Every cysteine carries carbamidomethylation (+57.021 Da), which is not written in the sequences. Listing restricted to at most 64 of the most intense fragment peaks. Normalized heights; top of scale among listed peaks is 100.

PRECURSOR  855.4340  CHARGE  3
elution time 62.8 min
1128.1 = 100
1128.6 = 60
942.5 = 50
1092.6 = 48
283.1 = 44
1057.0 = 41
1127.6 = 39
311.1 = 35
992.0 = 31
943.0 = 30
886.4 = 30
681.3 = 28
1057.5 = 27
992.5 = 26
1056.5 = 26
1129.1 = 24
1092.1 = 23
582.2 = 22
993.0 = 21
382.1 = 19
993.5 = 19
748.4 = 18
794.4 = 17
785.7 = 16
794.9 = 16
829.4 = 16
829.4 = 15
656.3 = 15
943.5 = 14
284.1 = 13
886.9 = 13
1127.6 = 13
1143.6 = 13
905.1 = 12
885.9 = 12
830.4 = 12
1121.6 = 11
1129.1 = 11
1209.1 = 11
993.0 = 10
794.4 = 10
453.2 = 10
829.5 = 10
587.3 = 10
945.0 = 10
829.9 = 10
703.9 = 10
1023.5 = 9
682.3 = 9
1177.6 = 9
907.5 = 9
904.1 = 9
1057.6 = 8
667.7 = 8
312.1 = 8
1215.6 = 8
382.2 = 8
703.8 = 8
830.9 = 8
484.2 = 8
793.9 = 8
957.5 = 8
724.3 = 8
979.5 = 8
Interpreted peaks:
793.9 y12++
829.4 y13++
886.4 y14++
942.5 y15++
992.0 y16++
1057.0 y17++
1092.6 y18++
1127.6 y19++
1209.1 y20++
311.1 b2+
382.1 b3+
453.2 b4+
582.2 b5+
681.3 b6+
794.4 b7+
907.5 b8+
1057.5 b18++
283.1 a2+
682.3 b6+ iso1
Matches:
1) FYAAEVILAFEYIHSMDILYR: 99%
Modified residues: none
Molecular formula: C123H178N26O32S
Calculated monoisotopic mass: 2563.2821 Da
Matched intensity: 41%
Cleavages seen: 10 of 20
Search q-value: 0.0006
From protein: cAMP-dependent protein kinase catalytic subunit (EPK2, Q9SXP9)
Position in protein: 124-144
Measured neutral mass: 2563.280 Da
Residues whose order the peaks leave open: F10-I18, L19-R21

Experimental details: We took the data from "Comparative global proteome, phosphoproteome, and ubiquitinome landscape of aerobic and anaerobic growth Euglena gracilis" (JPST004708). Species: Euglena gracilis. Sample conditions: strain: NIES-48; material: cells; treatment: anaerobic (sealed, dark, no shaking, 2 days); medium: nitrogen-free modified Cramer-Myers medium pH 3.5; extract: K-epsilon-GG ubiquitin remnant peptide enrichment; method: timsTOF HT, 60 min gradient, DDA. Enzyme used for proteolysis: trypsin. The fragment scans are low resolution (about ±0.5 m/z).